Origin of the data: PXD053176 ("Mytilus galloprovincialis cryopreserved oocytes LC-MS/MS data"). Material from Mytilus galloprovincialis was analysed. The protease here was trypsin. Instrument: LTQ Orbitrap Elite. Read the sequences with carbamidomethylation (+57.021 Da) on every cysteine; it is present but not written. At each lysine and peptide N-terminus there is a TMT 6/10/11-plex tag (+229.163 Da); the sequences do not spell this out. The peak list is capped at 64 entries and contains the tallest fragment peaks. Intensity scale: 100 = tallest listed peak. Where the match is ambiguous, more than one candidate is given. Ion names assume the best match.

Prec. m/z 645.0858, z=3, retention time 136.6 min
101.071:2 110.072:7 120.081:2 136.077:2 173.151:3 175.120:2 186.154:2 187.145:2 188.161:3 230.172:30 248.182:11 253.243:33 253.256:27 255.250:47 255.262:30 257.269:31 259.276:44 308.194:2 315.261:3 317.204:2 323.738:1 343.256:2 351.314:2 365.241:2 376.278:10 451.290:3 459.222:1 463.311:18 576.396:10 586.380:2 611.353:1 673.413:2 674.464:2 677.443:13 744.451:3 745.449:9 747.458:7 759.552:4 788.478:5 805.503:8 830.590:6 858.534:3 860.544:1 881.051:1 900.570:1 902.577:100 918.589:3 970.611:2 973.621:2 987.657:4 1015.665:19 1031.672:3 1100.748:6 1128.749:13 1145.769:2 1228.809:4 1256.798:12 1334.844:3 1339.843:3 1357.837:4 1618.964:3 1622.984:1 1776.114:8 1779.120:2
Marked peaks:
ion	m/z
y1 +K	376.278
y2 +S	463.311
y3 +L	576.396
y4 +T	677.443
y5 +Q	805.503
y6 +L	918.589
y7 +I	1031.672
b1 +S	317.204
b2 +K	674.464
b4 +LD	902.577
b5 +I	1015.665
b6 +L	1128.749
b7 +Q	1256.798
y5-NH3	788.478
y6-H2O	900.570
b8-H2O	1339.843
a3	759.552
a6	1100.748
a7	1228.809
internal KLD	586.380
immonium Q	101.071
cleaved tag	230.172
First choice: SKLDILQTLSK (99%)
Modifications: only the fixed ones
Elemental formula: C79[13C]12H160N17[15N]3O24
Error: +6.6 ppm
Matched intensity: 45%
Backbone bonds with an ion: 9 of 10
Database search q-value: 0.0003
Protein: Uncharacterized protein (MGAL_10B023995, A0A8B6CJB1)
Taxon: Mytilus galloprovincialis
Order not shown by the fragments: L3-D4